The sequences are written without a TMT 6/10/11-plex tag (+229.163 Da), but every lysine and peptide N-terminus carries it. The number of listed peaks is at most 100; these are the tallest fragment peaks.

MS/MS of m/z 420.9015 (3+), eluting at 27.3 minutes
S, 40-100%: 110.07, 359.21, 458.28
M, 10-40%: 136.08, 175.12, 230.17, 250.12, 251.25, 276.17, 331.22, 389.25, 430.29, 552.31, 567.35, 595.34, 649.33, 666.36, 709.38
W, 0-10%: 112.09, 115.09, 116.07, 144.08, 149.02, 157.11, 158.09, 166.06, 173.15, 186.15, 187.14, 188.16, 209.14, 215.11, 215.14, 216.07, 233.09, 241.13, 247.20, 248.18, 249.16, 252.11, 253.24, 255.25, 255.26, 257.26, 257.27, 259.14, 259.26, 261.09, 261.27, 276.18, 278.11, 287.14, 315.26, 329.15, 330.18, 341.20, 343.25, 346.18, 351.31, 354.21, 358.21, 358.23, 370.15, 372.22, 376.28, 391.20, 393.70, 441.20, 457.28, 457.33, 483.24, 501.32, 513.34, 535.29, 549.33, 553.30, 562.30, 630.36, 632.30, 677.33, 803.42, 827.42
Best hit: EVHNYLTR
Reliability: 0.99
Modified residues: only the fixed ones | Precursor mass error: +0.1 ppm | Matched intensity: 78% | Cleavages seen: 7 of 7 | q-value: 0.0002 | Observed mass: 1259.683 Da
Identified fragments: 175.12 -> y1, 276.17 -> y2, 389.25 -> y3, 552.31 -> y4, 666.36 -> y5, 803.42 -> y6, 359.21 -> b1, 458.28 -> b2, 595.34 -> b3, 709.38 -> b4, 157.11 -> y1-H2O, 158.09 -> y1-NH3, 259.14 -> y2-NH3, 372.22 -> y3-NH3, 535.29 -> y4-NH3, 649.33 -> y5-NH3, 393.70 -> y6-NH3^2+, 331.22 -> a1, 430.29 -> a2, 567.35 -> a3, 187.14 -> int. LT-CO, 215.14 -> int. LT, 250.12 -> int. NY-CO, 252.11 -> int. HN, 278.11 -> int. NY, 391.20 -> int. NYL, 110.07 -> imm. H, 112.09 -> imm. R-NH3, 136.08 -> imm. Y, 230.17 -> cleaved tag

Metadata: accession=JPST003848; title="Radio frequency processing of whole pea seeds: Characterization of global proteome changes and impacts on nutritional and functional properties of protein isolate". Sample source (organism): Lathyrus oleraceus subsp. oleraceus. Sample details: material: seed protein isolate. The enzyme used for digestion was trypsin. Data acquired on Q Exactive.